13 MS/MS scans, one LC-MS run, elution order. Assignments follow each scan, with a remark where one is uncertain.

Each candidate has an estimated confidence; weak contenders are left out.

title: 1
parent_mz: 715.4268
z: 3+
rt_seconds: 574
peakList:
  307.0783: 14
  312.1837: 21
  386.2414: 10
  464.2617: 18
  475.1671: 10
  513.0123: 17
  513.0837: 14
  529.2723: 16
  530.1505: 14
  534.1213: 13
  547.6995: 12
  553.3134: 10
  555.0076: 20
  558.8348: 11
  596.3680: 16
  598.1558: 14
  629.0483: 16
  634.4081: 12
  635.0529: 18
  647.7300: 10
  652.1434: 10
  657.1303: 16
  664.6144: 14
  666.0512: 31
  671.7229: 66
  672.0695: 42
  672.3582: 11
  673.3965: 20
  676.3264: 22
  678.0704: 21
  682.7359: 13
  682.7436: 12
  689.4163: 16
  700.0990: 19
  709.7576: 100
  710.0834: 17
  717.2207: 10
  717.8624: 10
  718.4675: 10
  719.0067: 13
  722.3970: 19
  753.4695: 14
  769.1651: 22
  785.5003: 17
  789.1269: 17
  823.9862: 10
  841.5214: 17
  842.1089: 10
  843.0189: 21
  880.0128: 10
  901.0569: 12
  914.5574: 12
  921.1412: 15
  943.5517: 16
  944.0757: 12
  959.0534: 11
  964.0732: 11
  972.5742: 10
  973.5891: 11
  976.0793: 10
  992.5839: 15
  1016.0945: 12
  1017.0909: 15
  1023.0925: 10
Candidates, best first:
* VTGKIKRKELRNKEFGQL (prob. 90%)
Calculated monoisotopic mass: 2143.2590 Da; Intensity explained: 16%; Bonds covered: 5 of 17; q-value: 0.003; Species: Mus musculus; Residues the ladder does not order: I5-F15, G16-L18
Annotation: 709.76 parent-NH3³⁺, 914.56 b15²⁺, 944.08 y15²⁺, 964.07 y16-NH3²⁺, 880.01 y14²⁺, 1023.09 y17²⁺, 386.24 b4, 972.57 y16²⁺

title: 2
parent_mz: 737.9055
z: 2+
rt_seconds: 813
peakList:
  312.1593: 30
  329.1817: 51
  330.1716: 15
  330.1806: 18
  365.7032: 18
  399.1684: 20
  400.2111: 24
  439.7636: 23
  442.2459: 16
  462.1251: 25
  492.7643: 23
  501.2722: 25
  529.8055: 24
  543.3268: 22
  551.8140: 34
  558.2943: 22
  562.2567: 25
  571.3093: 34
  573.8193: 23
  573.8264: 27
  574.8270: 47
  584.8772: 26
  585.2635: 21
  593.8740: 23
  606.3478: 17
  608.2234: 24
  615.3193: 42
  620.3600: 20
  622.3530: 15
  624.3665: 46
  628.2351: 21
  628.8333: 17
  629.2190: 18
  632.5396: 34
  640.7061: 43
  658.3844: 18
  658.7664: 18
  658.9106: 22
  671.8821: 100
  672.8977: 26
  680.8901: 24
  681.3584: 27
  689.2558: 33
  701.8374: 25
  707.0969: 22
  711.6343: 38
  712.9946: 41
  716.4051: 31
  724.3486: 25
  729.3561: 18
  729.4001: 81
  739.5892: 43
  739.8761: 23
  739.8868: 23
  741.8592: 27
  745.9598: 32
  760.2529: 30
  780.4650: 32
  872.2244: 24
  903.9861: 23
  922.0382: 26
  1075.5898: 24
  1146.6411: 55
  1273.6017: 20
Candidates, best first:
* LVVGPRSAHGTAPVN (prob. 80%)
* something else (prob. 20%)
Annotation: 671.88 b14²⁺, 729.40 parent-NH3²⁺, 1146.64 b12, 329.18 y3, 780.47 b8, 312.16 y3-NH3, 681.36 y14²⁺, 501.27 y5, 1075.59 b11, 400.21 y4, 573.82 b12²⁺, 558.29 y6, 622.35 b13²⁺

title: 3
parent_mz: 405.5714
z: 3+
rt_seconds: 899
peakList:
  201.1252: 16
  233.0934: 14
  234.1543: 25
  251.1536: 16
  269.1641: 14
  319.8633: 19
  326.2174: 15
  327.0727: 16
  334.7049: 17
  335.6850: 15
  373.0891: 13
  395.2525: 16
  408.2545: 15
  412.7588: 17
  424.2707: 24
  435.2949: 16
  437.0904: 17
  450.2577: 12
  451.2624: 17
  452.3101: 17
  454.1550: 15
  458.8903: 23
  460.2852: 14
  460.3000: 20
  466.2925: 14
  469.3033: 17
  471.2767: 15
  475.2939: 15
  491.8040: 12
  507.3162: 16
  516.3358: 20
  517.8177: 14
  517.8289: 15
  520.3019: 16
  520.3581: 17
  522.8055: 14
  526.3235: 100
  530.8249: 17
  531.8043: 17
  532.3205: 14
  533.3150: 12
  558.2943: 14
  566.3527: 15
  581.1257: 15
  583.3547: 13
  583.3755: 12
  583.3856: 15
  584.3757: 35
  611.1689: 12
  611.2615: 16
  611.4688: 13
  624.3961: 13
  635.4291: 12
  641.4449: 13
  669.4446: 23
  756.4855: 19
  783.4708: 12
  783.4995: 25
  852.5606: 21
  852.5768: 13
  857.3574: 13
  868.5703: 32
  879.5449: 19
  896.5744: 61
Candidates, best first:
* YNIRAKSLLH (prob. 80%)
* something else (prob. 20%)
Annotation: 526.32 y9²⁺, 460.30 y8-H2O²⁺, 412.76 y7²⁺, 334.70 y6²⁺, 451.26 y4-H2O, 469.30 y8²⁺, 517.82 y9-NH3²⁺, 269.16 y2

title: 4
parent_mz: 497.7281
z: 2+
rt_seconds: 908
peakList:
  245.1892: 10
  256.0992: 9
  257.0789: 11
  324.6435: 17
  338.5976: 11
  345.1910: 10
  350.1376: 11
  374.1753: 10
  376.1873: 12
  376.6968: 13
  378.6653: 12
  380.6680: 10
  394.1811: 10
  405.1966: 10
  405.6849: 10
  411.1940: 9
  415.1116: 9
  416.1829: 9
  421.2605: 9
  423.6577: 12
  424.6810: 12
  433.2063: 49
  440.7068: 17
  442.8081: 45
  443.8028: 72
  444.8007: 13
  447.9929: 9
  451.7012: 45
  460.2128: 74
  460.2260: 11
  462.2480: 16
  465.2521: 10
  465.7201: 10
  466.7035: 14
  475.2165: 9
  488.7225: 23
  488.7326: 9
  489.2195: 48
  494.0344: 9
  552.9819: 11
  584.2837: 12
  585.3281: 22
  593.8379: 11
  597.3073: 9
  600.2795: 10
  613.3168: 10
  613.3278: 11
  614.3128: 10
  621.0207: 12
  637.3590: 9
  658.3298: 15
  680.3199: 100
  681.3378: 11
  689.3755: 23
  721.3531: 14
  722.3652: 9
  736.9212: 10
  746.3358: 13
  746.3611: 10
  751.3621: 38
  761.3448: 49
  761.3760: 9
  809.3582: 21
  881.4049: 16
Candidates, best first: no peptide assigned

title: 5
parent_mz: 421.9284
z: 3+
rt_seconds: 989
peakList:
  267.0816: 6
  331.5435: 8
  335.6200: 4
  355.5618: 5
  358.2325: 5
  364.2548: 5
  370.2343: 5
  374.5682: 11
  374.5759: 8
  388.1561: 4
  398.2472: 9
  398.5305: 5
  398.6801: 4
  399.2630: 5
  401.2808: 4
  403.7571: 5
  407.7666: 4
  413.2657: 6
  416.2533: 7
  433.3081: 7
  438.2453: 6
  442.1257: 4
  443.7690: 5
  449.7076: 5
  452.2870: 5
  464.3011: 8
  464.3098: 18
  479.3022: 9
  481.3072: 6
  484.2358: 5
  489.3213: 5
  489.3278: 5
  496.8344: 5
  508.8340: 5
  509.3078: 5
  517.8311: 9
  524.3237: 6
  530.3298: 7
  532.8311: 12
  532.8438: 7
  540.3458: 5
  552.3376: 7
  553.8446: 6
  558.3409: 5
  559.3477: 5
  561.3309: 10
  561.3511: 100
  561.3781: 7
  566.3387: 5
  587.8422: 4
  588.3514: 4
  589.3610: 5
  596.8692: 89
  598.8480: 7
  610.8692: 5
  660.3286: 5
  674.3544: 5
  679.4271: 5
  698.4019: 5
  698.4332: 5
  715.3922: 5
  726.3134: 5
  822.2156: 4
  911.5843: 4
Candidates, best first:
* AAGHLVRAIRLS (prob. 99%)
Calculated monoisotopic mass: 1262.7571 Da; Intensity explained: 49%; Bonds covered: 6 of 11; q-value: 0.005; Species: Mus musculus; Residues the ladder does not order: R7-S12
Annotation: 561.35 y10²⁺, 596.87 y11²⁺, 464.31 y8²⁺, 374.57 y10³⁺, 398.25 y11³⁺, 552.34 y10-H2O²⁺, 532.84 y9²⁺, 416.25 parent-NH3³⁺, 524.32 y9-NH3²⁺, 355.56 y9³⁺, 698.43 y6-NH3, 358.23 y6²⁺, 407.77 y7²⁺, 588.35 y11-NH3²⁺

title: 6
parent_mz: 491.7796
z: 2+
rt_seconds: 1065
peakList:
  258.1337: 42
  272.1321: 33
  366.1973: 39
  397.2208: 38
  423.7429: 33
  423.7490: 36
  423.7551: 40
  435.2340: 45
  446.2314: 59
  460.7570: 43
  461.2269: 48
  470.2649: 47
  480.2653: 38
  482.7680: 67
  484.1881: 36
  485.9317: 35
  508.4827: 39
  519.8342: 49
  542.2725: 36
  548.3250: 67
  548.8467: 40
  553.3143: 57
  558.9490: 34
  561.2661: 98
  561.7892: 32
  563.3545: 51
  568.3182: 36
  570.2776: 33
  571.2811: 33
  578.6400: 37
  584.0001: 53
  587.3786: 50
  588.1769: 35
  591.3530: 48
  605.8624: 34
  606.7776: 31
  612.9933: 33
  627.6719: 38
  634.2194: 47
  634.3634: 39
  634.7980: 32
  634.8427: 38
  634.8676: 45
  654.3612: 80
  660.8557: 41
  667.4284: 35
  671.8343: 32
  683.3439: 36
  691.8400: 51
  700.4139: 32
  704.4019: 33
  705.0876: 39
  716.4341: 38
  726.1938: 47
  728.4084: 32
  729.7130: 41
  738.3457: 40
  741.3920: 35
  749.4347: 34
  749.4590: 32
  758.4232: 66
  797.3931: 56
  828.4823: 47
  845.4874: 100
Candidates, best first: no reliable match

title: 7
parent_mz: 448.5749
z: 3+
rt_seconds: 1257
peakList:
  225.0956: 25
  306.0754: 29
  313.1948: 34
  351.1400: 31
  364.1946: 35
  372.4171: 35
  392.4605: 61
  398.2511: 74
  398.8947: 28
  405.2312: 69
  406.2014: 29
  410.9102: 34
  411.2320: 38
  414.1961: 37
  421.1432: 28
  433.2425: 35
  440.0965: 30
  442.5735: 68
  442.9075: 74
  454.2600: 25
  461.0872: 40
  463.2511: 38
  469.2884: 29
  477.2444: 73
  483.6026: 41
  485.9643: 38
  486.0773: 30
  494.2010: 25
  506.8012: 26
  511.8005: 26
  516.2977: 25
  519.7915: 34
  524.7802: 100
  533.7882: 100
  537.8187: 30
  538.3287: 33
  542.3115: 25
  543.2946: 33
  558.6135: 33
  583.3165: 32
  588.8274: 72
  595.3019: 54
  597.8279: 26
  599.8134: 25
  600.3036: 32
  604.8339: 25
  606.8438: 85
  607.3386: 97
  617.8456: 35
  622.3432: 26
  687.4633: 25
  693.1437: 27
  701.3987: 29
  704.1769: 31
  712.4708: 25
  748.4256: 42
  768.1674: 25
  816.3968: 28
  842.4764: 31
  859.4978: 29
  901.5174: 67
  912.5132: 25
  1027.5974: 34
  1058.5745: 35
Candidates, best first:
* HSGDSIRTVLKM (prob. 45%)
* something else (prob. 55%)
Annotation: 533.79 b10²⁺, 524.78 b10-H2O²⁺, 442.91 parent-NH3³⁺, 477.24 b9²⁺, 588.83 b11-H2O²⁺, 442.57 parent-H2O³⁺, 597.83 b11²⁺, 225.10 b2

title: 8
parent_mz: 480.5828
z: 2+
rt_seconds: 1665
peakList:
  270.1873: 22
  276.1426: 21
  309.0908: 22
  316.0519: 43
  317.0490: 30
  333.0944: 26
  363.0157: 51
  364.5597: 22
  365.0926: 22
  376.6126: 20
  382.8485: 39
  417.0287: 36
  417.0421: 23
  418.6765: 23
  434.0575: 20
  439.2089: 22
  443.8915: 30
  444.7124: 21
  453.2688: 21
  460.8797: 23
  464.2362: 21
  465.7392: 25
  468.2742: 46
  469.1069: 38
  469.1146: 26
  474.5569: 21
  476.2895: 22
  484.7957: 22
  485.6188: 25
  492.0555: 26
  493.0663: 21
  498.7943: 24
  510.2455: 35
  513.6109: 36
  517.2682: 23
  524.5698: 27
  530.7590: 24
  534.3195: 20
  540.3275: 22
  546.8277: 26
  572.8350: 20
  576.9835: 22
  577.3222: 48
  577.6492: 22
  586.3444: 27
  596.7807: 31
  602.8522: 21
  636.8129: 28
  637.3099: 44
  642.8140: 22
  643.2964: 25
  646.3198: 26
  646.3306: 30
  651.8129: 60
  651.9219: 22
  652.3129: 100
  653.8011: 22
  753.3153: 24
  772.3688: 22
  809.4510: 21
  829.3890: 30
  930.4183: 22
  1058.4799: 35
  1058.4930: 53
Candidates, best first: no reliable match

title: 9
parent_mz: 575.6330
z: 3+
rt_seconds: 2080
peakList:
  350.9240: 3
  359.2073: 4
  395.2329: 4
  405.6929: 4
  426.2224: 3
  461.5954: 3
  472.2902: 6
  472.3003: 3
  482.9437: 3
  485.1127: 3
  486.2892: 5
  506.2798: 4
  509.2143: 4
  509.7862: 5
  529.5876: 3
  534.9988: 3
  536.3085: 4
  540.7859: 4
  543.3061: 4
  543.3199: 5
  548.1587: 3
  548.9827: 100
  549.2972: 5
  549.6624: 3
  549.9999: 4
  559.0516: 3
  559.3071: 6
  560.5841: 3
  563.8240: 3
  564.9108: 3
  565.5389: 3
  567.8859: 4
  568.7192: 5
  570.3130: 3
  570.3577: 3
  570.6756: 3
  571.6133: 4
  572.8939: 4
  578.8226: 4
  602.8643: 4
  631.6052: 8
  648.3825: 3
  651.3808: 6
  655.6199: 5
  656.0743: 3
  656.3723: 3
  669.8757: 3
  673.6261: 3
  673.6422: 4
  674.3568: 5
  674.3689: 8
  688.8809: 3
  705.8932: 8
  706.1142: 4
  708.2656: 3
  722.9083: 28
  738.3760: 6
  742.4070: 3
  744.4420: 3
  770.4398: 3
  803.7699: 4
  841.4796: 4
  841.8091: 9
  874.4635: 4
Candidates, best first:
* (pyro)-QAYHSPSLALTLVDNL (prob. 45%)
* something else (prob. 55%)
Annotation: 674.37 y6, 674.36 b13-NH3²⁺, 841.48 y8-NH3, 656.37 y6-H2O, 770.44 y7-NH3

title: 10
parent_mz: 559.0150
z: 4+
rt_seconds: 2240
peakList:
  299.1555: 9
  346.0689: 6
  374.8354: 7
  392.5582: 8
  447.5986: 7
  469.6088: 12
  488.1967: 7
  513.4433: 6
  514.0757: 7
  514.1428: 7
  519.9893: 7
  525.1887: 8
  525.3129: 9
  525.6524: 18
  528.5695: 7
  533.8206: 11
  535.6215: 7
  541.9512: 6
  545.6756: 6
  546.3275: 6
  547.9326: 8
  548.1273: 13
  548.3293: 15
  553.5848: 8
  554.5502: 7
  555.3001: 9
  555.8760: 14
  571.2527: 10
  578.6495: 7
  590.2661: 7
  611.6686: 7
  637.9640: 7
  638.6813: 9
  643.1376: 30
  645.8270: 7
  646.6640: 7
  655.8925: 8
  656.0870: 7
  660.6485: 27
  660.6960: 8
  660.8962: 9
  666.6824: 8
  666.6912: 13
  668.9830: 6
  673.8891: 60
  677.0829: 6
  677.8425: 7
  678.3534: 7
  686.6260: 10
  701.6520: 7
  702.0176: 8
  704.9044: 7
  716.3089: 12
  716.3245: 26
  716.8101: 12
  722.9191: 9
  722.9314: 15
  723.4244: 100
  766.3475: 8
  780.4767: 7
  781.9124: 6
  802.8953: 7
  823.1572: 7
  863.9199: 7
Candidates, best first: no reliable match

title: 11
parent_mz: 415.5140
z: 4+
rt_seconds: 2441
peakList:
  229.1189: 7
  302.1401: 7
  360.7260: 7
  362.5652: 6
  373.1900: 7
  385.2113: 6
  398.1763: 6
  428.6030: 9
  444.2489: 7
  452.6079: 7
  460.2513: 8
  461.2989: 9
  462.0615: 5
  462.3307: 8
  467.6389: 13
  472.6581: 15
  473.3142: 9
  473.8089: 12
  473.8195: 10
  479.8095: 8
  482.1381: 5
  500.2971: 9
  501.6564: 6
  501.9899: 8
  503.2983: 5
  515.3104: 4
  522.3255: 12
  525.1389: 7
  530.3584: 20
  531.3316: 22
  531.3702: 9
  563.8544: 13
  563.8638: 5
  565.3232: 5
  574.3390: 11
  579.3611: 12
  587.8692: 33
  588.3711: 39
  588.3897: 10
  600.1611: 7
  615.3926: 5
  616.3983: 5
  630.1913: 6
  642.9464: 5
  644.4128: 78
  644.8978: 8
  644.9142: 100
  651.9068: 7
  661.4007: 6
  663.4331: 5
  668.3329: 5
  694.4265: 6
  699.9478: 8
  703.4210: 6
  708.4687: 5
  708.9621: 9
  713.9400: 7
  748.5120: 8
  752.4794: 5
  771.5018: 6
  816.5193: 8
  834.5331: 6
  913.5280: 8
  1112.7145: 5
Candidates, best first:
* GVSKLDILYRRLLL (prob. 90%)
Calculated monoisotopic mass: 1658.0243 Da; Intensity explained: 46%; Bonds covered: 6 of 13; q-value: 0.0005; Species: Mus musculus; Residues the ladder does not order: G1-V2, L8-L14
Annotation: 644.91 y10²⁺ 13C, 644.41 y10²⁺, 588.37 y9²⁺ 13C, 587.87 y9²⁺, 530.36 y8²⁺, 473.81 y7²⁺, 579.36 y9-NH3²⁺, 699.95 y11-NH3²⁺, 816.52 y6-NH3, 501.99 y12³⁺ 13C, 444.25 SKLD internal, 501.66 y12³⁺, 708.47 y11²⁺

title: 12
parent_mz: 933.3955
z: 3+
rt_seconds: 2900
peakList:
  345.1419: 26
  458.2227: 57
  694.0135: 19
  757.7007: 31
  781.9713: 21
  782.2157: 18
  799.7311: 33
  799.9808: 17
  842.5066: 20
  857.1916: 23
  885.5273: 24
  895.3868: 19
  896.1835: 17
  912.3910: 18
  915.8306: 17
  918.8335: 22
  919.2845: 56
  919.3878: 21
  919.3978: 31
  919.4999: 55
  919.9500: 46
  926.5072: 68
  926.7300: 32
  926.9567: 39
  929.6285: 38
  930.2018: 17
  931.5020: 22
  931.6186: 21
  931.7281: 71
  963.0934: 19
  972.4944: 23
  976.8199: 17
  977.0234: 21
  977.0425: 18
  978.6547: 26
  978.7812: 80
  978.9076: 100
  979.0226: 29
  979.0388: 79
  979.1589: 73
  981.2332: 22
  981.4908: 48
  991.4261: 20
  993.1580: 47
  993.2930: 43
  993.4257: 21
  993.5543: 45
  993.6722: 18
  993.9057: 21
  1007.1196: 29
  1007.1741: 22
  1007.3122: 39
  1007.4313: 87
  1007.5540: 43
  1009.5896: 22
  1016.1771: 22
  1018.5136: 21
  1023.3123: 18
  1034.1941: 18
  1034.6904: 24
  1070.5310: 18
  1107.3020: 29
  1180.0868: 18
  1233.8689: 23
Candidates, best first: no peptide assigned

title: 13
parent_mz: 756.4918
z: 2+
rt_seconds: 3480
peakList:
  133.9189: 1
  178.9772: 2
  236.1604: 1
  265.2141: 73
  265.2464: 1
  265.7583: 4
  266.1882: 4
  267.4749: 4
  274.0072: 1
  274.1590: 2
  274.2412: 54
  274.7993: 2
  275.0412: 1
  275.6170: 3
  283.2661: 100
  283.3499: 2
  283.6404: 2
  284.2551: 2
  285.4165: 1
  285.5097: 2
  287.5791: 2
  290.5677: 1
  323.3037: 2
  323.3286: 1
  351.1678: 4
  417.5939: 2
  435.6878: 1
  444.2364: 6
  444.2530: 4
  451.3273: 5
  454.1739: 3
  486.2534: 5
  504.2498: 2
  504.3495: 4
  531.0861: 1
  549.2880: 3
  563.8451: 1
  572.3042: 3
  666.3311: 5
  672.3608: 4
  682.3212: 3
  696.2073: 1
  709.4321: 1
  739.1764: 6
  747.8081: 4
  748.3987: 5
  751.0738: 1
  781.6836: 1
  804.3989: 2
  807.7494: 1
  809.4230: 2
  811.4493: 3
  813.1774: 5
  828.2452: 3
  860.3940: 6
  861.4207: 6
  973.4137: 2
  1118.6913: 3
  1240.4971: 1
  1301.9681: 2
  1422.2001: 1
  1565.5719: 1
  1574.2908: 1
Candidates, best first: no confident match

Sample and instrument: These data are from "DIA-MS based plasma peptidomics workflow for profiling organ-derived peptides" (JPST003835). Organism of origin: Mus musculus. Sample details: material: liver; extract: endogenous peptide extract. Protease treatment was omitted before the peptides were measured. Source instrument: timsTOF HT.